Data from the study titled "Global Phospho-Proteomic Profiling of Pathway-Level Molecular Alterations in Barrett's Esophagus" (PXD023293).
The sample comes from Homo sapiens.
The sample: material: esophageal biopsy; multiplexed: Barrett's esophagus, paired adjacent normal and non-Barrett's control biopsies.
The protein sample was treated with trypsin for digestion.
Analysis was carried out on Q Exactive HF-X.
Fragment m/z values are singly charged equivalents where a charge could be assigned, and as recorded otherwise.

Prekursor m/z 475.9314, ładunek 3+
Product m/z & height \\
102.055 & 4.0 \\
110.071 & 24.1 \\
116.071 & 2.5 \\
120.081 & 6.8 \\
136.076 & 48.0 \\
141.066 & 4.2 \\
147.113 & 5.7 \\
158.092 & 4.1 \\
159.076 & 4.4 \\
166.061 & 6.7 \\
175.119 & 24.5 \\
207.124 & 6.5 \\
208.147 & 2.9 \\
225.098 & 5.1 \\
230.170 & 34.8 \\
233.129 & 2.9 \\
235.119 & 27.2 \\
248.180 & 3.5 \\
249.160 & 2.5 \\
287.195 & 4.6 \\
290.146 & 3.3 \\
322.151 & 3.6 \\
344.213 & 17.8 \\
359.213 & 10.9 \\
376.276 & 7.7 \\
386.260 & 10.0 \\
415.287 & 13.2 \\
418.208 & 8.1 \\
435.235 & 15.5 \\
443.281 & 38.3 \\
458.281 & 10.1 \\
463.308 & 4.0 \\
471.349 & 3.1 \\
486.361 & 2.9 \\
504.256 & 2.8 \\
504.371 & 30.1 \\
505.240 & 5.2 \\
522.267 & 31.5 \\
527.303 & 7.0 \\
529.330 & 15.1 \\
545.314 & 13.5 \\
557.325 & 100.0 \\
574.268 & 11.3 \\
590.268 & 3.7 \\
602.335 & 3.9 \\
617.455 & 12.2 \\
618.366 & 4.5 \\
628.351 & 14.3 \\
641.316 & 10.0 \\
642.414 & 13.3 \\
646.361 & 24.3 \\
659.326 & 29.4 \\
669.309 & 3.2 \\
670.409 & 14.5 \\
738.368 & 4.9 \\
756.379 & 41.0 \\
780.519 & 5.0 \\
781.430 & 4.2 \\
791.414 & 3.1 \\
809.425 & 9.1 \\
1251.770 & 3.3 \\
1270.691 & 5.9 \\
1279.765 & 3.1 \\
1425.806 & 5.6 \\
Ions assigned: 175.119 y1+ +R, 435.235 y3+ +PY, 522.267 y4+ +S, 659.326 y5+ +H, 756.379 y6+ +P, 287.195 b1+ +(tmt)-G, 344.213 b2+ +G, 443.281 b3+ +V, 557.325 b4+ +N, 670.409 b5+ +I, 158.092 y1-NH3+, 418.208 y3-NH3+, 504.256 y4-H2O+, 505.240 y4-NH3+, 641.316 y5-H2O+, 738.368 y6-H2O+, 415.287 a3+, 529.330 a4+, 642.414 a5+, 207.124 internal-PH-CO, 225.098 internal-HS, 235.119 internal-PH, 322.151 internal-PHS, 110.071 H immonium, 136.076 Y immonium, 230.170 intact tag
Peptide call: (tmt)-GGVNIPHSPYR
Match confidence: 99%
Mods: a TMT 6/10/11-plex tag on the N-terminus; Molecular formula: C61[13C]4H101N18[15N]O17; Error: -0.3 ppm; Share of listed intensity explained: 67%; Bond coverage: 9 of 10; Protein match: Filamin-B (FLNB, O75369); Observed mass: 1424.772 Da